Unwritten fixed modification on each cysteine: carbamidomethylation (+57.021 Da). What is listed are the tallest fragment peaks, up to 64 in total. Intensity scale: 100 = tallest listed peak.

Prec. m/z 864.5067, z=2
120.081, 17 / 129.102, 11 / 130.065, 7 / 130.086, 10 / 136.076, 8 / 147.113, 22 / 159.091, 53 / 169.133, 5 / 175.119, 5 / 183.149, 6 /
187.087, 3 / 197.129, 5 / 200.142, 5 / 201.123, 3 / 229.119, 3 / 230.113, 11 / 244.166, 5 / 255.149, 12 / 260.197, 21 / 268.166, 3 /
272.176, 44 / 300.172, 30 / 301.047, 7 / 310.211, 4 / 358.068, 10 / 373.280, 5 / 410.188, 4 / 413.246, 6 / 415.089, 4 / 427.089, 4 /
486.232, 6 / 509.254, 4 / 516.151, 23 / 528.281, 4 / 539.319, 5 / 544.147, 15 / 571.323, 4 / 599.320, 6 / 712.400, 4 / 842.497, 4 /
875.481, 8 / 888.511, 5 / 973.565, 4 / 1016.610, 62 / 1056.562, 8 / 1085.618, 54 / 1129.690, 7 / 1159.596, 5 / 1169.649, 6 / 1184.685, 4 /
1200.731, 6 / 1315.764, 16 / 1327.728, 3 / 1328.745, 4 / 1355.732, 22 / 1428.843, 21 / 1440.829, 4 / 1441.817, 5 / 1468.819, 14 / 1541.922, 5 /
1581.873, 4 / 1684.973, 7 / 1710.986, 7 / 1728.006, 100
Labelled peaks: none
Potential peptides: no peptide assigned

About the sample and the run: Organism(s): Danio rerio. Proteins were subjected to digestion with trypsin. The instrument was Q Exactive. Fragment m/z values are singly charged equivalents where a charge could be assigned, and as recorded otherwise.